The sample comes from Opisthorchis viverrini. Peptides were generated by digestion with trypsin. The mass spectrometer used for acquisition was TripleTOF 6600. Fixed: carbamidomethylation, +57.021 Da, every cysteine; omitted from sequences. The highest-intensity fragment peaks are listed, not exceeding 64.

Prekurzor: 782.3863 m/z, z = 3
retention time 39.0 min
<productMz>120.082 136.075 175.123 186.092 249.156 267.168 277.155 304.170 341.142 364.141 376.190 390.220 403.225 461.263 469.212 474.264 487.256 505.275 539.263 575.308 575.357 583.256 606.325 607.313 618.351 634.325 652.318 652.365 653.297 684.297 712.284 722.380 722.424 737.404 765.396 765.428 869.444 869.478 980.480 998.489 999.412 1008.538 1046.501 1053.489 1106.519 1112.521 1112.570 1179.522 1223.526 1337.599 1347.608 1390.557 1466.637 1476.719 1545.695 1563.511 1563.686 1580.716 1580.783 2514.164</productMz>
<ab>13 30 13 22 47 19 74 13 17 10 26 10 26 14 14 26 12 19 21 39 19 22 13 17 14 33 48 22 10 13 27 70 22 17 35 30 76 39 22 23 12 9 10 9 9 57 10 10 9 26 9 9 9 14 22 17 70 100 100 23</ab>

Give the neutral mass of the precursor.
Neutral mass: 2344.137 Da; formula: (m/z − 1.00728) × 3.

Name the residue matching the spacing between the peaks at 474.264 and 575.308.
That is a gap of 101.044, so it matches threonine (T) (residue mass 101.048).

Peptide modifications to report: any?
No.

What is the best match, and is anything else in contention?
LYLFDIPENQNEFFTAVER (confident)

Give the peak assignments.
imm F at 120.082, imm Y at 136.075, a2 at 249.156, b2 at 277.155, internal-PEN at 341.142, y3 at 403.225, y4 at 474.264, y5 at 575.308, b5-H2O at 634.325, b5 at 652.318, internal-PENQNE at 712.284, y6 at 722.380, b6 at 765.428, y7 at 869.444, y8-H2O at 980.480, y8 at 998.489, y9 at 1112.521, y11-NH3 at 1337.599, y12-NH3 at 1466.637, b12 at 1476.719, y13-NH3 at 1563.686, y13 at 1580.716

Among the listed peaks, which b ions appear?
b2, b5, b6 and b12.

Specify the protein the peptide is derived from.
Anoctamin (T265_13598, A0A074ZRE3), residues 312 to 330 (other genes whose proteins hold it: 1).

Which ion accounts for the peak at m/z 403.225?
Ion y3 is the peak at m/z 403.225: the last 3 residues (VER), charge 1+.